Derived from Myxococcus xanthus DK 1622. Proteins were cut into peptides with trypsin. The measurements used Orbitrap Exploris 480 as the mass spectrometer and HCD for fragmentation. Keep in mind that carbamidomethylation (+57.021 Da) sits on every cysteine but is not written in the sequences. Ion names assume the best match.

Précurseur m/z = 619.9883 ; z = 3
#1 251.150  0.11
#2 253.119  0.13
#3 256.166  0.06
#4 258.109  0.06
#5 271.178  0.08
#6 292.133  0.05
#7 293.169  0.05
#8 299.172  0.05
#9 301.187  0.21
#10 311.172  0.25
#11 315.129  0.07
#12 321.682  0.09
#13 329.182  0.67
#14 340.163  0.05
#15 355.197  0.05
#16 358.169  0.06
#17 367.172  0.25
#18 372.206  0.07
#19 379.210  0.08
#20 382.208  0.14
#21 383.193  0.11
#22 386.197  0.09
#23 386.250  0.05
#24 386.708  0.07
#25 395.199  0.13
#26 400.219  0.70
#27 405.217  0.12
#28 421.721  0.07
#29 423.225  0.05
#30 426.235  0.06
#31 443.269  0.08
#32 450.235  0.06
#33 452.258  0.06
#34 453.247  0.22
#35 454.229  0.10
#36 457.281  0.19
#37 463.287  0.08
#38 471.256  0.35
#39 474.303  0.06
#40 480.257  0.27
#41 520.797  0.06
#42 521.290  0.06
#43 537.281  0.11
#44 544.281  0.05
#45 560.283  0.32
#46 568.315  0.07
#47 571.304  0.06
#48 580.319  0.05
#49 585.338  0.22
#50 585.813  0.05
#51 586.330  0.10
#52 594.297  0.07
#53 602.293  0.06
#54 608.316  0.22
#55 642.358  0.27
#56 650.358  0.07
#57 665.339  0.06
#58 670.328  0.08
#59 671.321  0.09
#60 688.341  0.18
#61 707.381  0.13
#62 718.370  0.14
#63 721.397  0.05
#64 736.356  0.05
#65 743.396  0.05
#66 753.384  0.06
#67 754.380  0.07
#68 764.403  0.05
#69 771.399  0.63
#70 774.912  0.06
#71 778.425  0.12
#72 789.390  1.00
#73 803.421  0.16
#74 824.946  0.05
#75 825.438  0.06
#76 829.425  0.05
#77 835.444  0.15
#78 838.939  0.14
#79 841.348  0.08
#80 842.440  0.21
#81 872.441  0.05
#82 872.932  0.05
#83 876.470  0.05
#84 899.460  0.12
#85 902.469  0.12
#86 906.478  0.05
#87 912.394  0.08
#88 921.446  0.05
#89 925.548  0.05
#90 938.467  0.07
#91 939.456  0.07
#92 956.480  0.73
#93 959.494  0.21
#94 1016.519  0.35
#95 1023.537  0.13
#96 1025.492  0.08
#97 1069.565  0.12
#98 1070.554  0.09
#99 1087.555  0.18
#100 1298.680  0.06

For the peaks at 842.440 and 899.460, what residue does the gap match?
Subtraction gives 57.020, which matches the residue mass of glycine (G) (57.021).

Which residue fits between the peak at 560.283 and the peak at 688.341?
The separation is 128.058, consistent with glutamine (Q) at residue mass 128.059.

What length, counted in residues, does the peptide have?
19 residues in total.

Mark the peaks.
251.15: int. HI, 253.12: y2, 258.11: int. GEA, 293.17: b6(2+), 299.17: int. VAQ, 315.13: int. QGE, 321.68: b7(2+), 329.18: int. ASVA, 367.17: int. TQH, 379.21: int. QHI, 395.20: y7(2+), 400.22: int. GITQ, 405.22: y4-H2O, 421.72: b9(2+), 423.23: y4, 450.24: b10(2+), 457.28: b5, 480.26: y9(2+), 544.28: y11(2+), 560.28: y5, 568.32: b6-NH3, 585.34: b6, 585.81: b13(2+), 642.36: b7, 671.32: y6-NH3, 688.34: y6, 718.37: b15(2+), 753.38: b8-H2O, 754.38: b8-NH3, 771.40: b8, 774.91: b16(2+), 789.39: y7, 803.42: b17(2+), 838.94: b18(2+), 842.44: b9, 899.46: b10, 902.47: y8, 938.47: b11-H2O, 939.46: b11-NH3, 956.48: b11, 959.49: y9, 1016.52: y10, 1069.57: b12, 1087.56: y11, 1298.68: b14

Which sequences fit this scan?
KASVAQGEAGGITQHIGAY (0.99)

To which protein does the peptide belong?
Translation initiation factor IF-2 (infB, Q1DAM6), residues 594 to 612.

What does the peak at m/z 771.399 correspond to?
The ion b8 accounts for m/z 771.399: the first 8 residues (KASVAQGE), charge 1+.